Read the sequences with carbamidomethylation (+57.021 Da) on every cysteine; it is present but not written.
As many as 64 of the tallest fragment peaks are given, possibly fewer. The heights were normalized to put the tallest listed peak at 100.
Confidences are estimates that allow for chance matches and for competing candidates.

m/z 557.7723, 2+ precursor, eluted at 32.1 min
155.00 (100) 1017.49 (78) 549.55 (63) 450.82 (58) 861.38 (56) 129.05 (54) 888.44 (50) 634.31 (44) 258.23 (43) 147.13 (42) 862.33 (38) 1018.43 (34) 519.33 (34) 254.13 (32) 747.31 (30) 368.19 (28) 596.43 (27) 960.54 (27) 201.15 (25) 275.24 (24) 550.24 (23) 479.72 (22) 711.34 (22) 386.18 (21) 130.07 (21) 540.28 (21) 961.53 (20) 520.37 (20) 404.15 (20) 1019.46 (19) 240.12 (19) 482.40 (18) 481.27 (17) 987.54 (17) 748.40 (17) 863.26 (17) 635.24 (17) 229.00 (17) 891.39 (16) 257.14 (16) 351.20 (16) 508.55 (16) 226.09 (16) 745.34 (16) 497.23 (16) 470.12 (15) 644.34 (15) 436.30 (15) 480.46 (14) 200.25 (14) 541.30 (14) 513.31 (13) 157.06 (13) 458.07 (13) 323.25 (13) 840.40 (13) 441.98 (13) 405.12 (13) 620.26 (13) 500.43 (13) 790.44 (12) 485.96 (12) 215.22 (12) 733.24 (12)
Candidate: PGVNLDDEQK [near certain]
Monoisotopic mass: 1113.5302 Da
Explained intensity: 53%
Backbone bonds with an ion: 9 of 9
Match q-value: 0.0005
Neutral mass: 1113.530 Da
What each peak is: b2 at 155.00 | y9 at 1017.49 | y7 at 861.38 | y1-H2O at 129.05 | y5 at 634.31 | y1 at 147.13 | y7 isotope at 862.33 | y9 isotope at 1018.43 | y4 at 519.33 | b3 at 254.13 | y6 at 747.31 | b4 at 368.19 | b6 at 596.43 | y8 at 960.54 | y2 at 275.24 | b7 at 711.34 | y3-H2O at 386.18 | y8 isotope at 961.53 | y3 at 404.15 | b5 at 481.27 | y6 isotope at 748.40 | y5 isotope at 635.24 | y2-H2O at 257.14 | b4-NH3 at 351.20 | a3 at 226.09 | b8 at 840.40

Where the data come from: The proteins had been digested by trypsin. The spectra come from Orbitrap Fusion, and fragmentation was by HCD. The fragment scans are low resolution (about ±0.5 m/z).